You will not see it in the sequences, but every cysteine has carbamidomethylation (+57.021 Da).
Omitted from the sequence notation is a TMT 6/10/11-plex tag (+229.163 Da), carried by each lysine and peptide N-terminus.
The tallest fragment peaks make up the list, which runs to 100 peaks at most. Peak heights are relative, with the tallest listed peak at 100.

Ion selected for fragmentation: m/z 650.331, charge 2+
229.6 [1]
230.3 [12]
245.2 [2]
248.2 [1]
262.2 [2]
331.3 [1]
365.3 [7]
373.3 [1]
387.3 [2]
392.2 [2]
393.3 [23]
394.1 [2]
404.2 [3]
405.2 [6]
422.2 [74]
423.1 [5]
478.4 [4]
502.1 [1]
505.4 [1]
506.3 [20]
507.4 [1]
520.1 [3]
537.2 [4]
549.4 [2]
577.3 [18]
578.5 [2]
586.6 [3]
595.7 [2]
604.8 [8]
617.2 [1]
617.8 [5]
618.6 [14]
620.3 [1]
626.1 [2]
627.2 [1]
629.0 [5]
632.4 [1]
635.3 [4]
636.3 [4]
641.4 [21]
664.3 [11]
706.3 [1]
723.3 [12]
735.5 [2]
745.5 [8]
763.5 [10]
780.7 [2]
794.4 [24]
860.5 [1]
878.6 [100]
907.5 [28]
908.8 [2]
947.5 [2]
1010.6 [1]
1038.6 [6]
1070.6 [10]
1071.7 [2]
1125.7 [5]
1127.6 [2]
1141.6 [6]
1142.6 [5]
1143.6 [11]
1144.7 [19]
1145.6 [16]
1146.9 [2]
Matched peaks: y2 at 262.2, y3 at 422.2, y4 at 537.2, y6 at 723.3, y7 at 794.4, y8 at 907.5, b1 at 393.3, b2 at 506.3, b3 at 577.3, b4 at 664.3, b5 at 763.5, b6 at 878.6, b7 at 1038.6, b8 at 1125.7, y3-H2O at 404.2, y3-NH3 at 405.2, y4-NH3 at 520.1, b5-H2O at 745.5, a1 at 365.3, a2 at 478.4, precursor-H2O^2+ at 641.4, y3 13C at 423.1, b2 13C at 507.4, b3 13C at 578.5
What it could be:
1) YLASVDCSR, 0.99
Modifications: only the fixed ones; Chemical formula: C52[13C]4H91N14[15N]O18S; Share of listed intensity explained: 71%; Order not shown by the fragments: none

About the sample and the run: The analysed material came from Paratrimastix pyriformis. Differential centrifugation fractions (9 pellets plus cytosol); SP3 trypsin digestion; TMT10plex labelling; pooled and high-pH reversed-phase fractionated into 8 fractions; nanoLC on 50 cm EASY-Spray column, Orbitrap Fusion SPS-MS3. Conditions of this sample: material: cells; tmt channels: differential centrifugation subcellular fractions (LOPIT). Protease: trypsin. The instrument in this experiment was Orbitrap Fusion; ions were fragmented by CID. The fragment scans are low resolution (about ±0.5 m/z).